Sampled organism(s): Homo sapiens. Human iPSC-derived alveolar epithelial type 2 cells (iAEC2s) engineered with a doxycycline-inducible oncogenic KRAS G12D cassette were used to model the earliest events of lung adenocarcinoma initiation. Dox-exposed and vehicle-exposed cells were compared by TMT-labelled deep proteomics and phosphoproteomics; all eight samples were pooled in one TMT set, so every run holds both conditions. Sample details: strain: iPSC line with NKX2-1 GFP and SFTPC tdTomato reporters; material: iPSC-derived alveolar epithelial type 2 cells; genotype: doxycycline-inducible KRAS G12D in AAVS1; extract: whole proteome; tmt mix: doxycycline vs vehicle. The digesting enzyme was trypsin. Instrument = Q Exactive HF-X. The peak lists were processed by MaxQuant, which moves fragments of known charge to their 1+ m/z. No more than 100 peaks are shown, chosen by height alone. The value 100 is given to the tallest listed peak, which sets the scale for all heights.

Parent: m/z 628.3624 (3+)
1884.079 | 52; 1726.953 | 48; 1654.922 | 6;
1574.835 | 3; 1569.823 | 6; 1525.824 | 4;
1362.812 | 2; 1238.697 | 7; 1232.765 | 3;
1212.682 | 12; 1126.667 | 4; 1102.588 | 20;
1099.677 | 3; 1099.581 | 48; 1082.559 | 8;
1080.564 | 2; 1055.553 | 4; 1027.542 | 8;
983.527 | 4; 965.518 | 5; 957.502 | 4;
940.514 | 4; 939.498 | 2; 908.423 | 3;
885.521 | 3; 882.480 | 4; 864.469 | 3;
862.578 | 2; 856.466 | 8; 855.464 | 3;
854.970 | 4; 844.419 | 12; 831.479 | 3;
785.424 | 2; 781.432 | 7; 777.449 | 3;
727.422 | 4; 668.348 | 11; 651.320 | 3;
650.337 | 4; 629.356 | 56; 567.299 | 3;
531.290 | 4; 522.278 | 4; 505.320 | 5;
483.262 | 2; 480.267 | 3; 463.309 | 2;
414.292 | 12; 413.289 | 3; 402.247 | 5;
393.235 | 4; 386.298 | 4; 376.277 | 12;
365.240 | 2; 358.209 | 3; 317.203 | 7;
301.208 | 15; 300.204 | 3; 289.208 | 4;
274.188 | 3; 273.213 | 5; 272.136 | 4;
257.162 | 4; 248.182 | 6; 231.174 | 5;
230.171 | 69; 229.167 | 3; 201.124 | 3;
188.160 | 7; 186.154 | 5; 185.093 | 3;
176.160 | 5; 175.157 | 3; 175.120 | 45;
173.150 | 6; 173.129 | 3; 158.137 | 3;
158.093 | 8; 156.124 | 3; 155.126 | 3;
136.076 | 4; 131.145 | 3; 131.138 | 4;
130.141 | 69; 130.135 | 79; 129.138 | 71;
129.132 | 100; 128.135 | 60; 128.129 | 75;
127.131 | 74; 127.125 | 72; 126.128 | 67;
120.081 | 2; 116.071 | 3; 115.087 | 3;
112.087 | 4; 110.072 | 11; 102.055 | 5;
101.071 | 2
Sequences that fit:
- (+229.16)-YEEQELK(+229.16)EK(+229.16) (90%)
Modified residues: a TMT 6/10/11-plex tag on the N-terminus, a TMT 6/10/11-plex tag on K7 and a TMT 6/10/11-plex tag on K9
Precursor error: -0.1 ppm
Intensity explained: 57%
Backbone bonds with an ion: 7 of 8
Protein's organism: Homo sapiens
Order not shown by the fragments: Q4-E5
Fragment ions: immonium Q at 101.071, immonium E at 102.055, tag reporter at 126.128, tag reporter at 127.125, tag reporter at 127.131, tag reporter at 128.129, tag reporter at 128.135, tag reporter at 129.132, tag reporter at 129.138, tag reporter at 130.135, tag reporter at 130.141, tag reporter at 131.138, tag reporter at 131.145, immonium Y at 136.076, cleaved tag at 230.171, cleaved tag isotope at 231.174, a1 at 365.240, y1 at 376.277, b1 at 393.235, y2 at 505.320, b2 at 522.278, b3 at 651.320, y3 at 862.578, b5 at 908.423, y6 at 1232.765